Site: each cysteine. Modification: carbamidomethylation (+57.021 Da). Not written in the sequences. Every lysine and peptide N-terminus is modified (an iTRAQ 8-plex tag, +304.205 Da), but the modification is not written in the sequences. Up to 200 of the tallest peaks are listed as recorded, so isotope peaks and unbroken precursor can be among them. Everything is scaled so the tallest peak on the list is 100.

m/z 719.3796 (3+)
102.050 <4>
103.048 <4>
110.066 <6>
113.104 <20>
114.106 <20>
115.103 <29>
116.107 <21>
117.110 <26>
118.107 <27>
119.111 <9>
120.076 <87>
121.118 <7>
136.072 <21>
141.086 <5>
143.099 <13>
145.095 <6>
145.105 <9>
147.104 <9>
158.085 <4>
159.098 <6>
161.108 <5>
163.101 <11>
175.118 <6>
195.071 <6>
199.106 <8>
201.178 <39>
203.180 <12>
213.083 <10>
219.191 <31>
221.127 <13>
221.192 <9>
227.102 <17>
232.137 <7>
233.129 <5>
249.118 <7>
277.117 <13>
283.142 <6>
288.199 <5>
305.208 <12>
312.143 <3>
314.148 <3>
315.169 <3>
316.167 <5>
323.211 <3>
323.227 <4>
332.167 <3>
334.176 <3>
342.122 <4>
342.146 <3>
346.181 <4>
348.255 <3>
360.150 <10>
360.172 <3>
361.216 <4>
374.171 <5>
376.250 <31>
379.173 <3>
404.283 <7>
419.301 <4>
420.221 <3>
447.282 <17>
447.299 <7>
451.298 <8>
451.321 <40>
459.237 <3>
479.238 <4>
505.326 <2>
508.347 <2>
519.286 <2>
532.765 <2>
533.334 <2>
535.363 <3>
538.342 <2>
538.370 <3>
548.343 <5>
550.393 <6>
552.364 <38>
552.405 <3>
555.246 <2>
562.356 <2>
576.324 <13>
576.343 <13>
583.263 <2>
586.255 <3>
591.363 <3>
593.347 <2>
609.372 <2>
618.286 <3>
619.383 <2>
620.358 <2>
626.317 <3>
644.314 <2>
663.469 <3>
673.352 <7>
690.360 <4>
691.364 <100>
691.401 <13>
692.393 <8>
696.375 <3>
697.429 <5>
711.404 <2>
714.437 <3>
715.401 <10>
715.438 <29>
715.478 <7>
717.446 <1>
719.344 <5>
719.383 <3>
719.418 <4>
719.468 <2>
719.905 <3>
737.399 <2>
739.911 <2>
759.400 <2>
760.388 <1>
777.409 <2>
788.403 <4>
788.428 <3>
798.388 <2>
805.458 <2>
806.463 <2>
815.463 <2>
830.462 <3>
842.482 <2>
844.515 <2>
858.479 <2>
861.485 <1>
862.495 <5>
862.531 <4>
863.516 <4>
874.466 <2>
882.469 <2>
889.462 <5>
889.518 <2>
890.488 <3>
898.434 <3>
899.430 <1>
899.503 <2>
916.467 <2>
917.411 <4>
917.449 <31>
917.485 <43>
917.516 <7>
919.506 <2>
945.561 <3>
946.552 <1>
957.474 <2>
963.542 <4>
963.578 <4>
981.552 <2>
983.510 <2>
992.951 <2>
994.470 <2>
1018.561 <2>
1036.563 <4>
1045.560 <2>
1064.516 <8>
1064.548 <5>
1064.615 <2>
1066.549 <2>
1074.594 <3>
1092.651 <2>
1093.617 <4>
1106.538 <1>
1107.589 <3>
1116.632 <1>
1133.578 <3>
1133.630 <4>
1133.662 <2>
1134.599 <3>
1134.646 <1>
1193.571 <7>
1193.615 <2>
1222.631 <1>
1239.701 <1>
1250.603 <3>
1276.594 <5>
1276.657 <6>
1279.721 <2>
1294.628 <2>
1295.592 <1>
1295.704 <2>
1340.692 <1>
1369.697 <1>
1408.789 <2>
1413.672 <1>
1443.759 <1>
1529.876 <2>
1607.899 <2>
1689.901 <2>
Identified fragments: 113.104 = reporter ion, 114.106 = reporter ion, 115.103 = reporter ion, 116.107 = reporter ion, 117.110 = reporter ion, 118.107 = reporter ion, 119.111 = reporter ion, 121.118 = reporter ion, 348.255 = a1, 374.171 = internal PEF, 376.250 = b1, 447.282 = b2, 451.321 = y1, 548.343 = a3, 552.364 = y2, 576.324 = b3, 673.352 = b4-H2O, 691.364 = b4, 697.429 = y3-H2O, 715.438 = y3, 788.403 = b5, 862.495 = y4, 917.449 = b6, 963.542 = y5, 1064.516 = b7, 1074.594 = y6-H2O, 1193.571 = b8, 1222.631 = y7-NH3, 1276.594 = b9-H2O, 1294.628 = b9
Peptide: AAEDPEFETFYTK (prob. 99%)
Modifications: only the fixed ones | Molecular formula: C85[13C]14H146N20[15N]2O31 | Backbone bonds with an ion: 12 of 12 | Neutral mass: 2155.117 Da | Order not shown by the fragments: none

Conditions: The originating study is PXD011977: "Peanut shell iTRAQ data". The sample under study is from Arachis hypogaea. Enzymatic digestion was performed using trypsin. The spectra were recorded on TripleTOF 5600.